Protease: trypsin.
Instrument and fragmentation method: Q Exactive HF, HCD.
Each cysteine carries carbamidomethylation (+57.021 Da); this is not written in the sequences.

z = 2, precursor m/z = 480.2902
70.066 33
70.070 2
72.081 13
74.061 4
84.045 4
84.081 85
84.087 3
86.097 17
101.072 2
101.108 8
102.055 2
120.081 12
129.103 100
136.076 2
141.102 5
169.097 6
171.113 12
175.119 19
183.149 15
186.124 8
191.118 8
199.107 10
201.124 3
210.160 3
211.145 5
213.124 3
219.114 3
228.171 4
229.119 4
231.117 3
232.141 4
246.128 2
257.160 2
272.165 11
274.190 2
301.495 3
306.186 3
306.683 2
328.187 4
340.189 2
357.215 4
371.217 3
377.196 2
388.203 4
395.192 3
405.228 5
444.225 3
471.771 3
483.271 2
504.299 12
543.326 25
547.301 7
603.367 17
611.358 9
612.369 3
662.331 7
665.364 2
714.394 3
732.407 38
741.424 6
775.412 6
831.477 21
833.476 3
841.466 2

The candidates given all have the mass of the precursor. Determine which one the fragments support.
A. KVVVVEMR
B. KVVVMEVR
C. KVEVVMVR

Select C (KVEVVMVR). The b and y ions that match come to 4 for A, 5 for B and 9 for C.

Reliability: confident, 99%
Interpreted peaks: 84.08: imm(K-NH3), 732.41: y6, 831.48: y7, 175.12: y1, 603.37: y5, 72.08: imm(V), 504.30: y4, 101.11: a1, 405.23: y3, 211.15: b2-NH3, 388.20: y3-NH3, 84.05: imm(E-H2O), 328.19: int. VEV, 228.17: b2, 357.22: b3, 210.16: b2-H2O, 471.77: precursor-NH3²⁺, 714.39: y6-H2O, 274.19: y2, 102.06: imm(E), 257.16: y2-NH3, 340.19: b3-NH3